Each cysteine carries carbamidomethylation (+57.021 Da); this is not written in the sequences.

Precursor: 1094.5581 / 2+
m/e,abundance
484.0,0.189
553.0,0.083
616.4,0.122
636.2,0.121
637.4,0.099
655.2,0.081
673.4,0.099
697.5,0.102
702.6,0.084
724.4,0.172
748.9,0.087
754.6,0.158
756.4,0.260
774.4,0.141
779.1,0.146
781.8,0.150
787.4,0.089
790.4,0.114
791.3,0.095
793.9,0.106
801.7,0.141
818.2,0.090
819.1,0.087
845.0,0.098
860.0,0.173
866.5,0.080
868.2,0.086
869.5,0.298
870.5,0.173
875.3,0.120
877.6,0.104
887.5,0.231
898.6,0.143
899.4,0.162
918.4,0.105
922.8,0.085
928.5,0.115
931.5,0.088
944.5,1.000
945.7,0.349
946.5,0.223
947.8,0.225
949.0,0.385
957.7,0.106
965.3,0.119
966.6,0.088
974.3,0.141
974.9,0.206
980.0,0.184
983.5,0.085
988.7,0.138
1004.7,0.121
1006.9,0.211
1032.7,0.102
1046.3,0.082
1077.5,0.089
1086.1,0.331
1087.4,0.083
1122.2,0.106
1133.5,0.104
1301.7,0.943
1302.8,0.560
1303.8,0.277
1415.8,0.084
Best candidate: SGVDSAVGTLPATSPQSTSVQAK
Posterior probability: 90%
Elemental formula: C91H154N26O36; Monoisotopic mass: 2187.1019 Da; Bond coverage: 6 of 22; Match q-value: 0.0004; From protein: Treacle protein (TCOF1, Q13428); Organism: Homo sapiens; Measured neutral mass: 2187.102 Da; Order not fixed by the main ion series: S1-V7, P11-A12, S14-K23
Explained peaks:
1032.7  y(10)
1133.5  y(11)
1301.7  y(13)
616.4  b(7)
673.4  b(8)
774.4  b(9)
887.5  b(10)
928.5  y(9)-NH3
756.4  b(9)-H2O
869.5  b(10)-H2O
870.5  b(10)-H2O isotope
1302.8  y(13) isotope

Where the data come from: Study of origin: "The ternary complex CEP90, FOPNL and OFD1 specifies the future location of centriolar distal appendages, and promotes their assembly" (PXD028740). Species of origin: Homo sapiens. BioID proximity labelling with FOPNL as bait was used to find proteins near the centrosomal pool of FOPNL in human cells. Centrosome-nucleus complexes from Flp-In HEK293 cells expressing myc-BirA-FOPNL or myc-BirA alone were purified on streptavidin and analysed by label-free LC-MS/MS, with 2 and 3 replicates respectively. The sample: strain: HEK293 Flp-In T-REx; material: centrosome-nucleus complexes; extract: streptavidin pull-down (BioID). Digestion protease: trypsin. The measurements used Orbitrap Fusion as the mass spectrometer and CID for fragmentation. Fragment m/z values are accurate only to about 0.5.